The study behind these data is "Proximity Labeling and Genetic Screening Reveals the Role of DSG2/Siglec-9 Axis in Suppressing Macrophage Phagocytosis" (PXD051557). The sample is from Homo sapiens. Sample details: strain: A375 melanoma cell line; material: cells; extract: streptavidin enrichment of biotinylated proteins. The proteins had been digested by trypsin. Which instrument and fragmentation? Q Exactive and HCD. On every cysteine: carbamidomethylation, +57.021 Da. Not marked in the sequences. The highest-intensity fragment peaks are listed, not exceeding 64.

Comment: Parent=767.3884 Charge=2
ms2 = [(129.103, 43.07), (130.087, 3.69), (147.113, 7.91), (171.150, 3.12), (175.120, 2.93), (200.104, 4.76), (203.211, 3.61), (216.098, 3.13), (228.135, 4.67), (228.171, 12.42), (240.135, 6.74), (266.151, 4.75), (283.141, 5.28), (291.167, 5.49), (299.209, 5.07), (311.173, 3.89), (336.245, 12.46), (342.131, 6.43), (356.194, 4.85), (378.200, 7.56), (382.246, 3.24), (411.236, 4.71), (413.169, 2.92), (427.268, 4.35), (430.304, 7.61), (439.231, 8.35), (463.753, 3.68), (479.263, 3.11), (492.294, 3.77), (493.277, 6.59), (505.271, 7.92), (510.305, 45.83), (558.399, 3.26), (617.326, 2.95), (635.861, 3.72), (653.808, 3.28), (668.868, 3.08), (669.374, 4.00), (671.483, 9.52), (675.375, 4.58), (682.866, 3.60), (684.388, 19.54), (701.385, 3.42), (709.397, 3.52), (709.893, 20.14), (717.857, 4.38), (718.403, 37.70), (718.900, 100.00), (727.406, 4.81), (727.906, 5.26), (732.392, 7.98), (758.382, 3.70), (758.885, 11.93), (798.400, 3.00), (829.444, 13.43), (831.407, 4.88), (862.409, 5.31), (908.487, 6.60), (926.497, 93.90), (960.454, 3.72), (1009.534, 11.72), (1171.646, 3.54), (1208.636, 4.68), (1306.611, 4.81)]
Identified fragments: 147.113 (y1), 291.167 (y3), 378.200 (y4), 675.375 (y7), 732.392 (y8), 829.444 (y9), 926.497 (y10), 463.753 (y10²⁺), 1306.611 (y13), 653.808 (y13²⁺), 717.857 (y14²⁺), 228.171 (b2), 299.209 (b3), 427.268 (b4), 129.103 (y1-H2O), 130.087 (y1-NH3), 908.487 (y10-H2O), 1009.534 (y11-H3PO4), 505.271 (y11-H3PO4²⁺), 1208.636 (y13-H3PO4), 668.868 (y14-H3PO4²⁺), 510.305 (b5-H3PO4), 718.403 (precursor-H3PO4²⁺), 758.382 (precursor-H2O²⁺), 200.104 (AQ internal), 669.374 (y14-H3PO4²⁺ isotope)
Likeliest peptide: VKAQT[Phospho]PPGPSLSGSK
Certainty: 0.99
Other contenders: -
Molecular formula: C63H109N18O24P; Precursor mass error: +1.5 ppm; From protein: Serine/arginine repetitive matrix protein 2 (SRRM2, Q9UQ35); Residues: 999-1013; Observed mass: 1532.762 Da; Order not fixed by the main ion series: P9-L11, G13-S14